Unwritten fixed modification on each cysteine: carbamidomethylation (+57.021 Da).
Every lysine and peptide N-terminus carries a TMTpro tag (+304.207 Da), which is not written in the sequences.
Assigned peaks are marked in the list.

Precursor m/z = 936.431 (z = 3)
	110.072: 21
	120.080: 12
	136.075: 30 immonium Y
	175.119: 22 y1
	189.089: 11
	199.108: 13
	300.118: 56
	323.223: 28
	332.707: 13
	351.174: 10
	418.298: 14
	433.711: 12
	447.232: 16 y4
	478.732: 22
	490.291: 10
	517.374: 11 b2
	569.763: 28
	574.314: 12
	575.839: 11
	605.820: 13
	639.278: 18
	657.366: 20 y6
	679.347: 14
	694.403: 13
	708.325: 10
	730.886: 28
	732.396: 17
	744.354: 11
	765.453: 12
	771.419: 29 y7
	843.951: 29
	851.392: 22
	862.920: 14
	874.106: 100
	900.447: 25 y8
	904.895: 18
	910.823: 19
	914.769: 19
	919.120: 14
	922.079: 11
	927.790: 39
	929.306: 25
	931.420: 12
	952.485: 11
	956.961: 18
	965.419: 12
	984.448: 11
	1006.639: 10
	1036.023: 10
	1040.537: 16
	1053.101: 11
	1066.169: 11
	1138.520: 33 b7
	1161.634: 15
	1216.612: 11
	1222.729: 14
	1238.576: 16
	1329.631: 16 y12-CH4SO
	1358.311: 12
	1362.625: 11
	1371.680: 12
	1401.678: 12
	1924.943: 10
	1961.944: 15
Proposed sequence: VLM(+15.99)EDDDLYSCM(+15.99)VENPISQGR
Estimated probability: 90%
Modifications: oxidation on M3 and oxidation on M12
Molecular formula: C110[13C]7H188N28[15N]2O43S3
Calculated mass: 2806.2784 Da
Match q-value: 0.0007
Source protein: Hepatic and glial cell adhesion molecule (HEPACAM, Q14CZ8)
Species: Homo sapiens
Neutral mass: 2806.271 Da
Order not fixed by the main ion series: V1-L2, M3-D7, L8-V13, P16-I17, S18-G20

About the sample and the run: Sample source (organism): Homo sapiens. Recorded for this sample: run type: fraction series; material: spinal cord tissue; extract: high-pH reversed-phase peptide fraction; fraction: 60. Digested with trypsin. Instrument used: Orbitrap Astral. Fragmentation used: HCD.